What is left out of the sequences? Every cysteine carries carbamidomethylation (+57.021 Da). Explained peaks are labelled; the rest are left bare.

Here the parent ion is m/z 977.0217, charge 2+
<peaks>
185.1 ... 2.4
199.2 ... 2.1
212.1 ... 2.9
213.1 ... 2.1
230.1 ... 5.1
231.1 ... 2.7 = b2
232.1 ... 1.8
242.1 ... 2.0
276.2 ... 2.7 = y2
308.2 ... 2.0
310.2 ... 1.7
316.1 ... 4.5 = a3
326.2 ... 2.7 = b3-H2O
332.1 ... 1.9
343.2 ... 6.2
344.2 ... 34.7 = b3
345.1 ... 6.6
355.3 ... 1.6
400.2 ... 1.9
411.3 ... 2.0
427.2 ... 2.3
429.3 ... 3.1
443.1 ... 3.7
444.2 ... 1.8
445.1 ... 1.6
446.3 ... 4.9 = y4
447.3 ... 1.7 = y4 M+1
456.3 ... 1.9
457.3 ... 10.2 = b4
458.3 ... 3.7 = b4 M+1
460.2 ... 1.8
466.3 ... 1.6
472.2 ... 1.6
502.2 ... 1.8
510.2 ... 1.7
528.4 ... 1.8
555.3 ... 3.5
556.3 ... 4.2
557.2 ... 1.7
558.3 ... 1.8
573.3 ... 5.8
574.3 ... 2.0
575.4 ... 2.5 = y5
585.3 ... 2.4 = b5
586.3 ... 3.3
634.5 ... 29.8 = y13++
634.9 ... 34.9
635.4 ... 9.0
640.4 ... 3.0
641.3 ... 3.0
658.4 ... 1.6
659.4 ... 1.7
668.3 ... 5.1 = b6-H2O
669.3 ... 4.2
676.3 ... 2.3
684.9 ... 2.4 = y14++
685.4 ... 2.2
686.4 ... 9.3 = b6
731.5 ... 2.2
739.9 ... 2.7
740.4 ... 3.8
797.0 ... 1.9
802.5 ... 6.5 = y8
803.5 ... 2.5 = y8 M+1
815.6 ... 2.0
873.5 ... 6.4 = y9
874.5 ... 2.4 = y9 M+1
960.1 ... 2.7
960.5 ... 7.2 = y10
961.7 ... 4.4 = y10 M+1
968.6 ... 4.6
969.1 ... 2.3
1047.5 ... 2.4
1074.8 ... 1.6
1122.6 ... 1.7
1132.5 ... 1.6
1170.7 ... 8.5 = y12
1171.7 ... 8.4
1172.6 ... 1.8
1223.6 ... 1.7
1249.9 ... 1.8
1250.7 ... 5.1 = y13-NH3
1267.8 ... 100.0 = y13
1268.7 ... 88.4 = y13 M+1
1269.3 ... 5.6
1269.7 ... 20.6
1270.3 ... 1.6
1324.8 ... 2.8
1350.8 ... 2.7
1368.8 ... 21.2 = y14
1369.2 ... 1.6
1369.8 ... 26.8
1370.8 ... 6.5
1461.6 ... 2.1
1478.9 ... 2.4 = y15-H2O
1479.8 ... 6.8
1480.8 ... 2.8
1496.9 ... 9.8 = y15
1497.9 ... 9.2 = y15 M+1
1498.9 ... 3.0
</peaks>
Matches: {"DDIIQTPPLSAGGLEGITR": "99%"}
Modifications: none
Calculated monoisotopic mass: 1952.0215 Da
Error: +3.8 ppm
Explained intensity: 59%
Bonds covered: 12 of 18
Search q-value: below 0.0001
Order not fixed by the main ion series: P8-L9, G12-L14, G16-I17, T18-R19

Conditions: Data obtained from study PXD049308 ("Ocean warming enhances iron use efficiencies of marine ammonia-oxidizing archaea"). This sample is of Nitrosopumilus maritimus SCM1 origin. Conditions of this sample: strain: SCM1; material: whole cells; medium: trace metal clean medium with 1 mM ammonia. The proteins had been digested by trypsin. Mass spectrometer used: Orbitrap Fusion. Expect fragment mass errors of up to 0.5 m/z.